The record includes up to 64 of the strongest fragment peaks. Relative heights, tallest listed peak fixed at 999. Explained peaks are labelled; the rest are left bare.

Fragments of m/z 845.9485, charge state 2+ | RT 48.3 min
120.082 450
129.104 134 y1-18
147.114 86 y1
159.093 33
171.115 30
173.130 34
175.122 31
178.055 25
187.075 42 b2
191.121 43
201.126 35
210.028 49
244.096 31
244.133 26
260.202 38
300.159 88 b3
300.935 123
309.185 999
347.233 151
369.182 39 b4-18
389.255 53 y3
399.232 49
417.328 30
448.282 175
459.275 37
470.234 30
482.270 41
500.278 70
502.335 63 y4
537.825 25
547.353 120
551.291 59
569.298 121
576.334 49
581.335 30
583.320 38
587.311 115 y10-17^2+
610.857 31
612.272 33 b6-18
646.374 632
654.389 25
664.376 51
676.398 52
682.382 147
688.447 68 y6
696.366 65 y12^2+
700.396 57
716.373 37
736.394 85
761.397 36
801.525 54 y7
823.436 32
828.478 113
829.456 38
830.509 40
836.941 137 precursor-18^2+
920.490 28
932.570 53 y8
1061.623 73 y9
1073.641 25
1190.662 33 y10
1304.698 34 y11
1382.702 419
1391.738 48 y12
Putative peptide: EGLSNEEMLSVLNKK
Match probability: 99%
Mods: none
Residues whose order the peaks leave open: E1-G2, S10-V11, N13-K14

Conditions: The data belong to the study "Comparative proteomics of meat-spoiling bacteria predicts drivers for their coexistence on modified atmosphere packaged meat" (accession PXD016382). Experimental condition: material: bacterial cells; medium: meat simulation medium; time: exponential growth phase. Protease for the digest: trypsin. Recorded with HCD fragmentation (instrument: Q Exactive HF-X).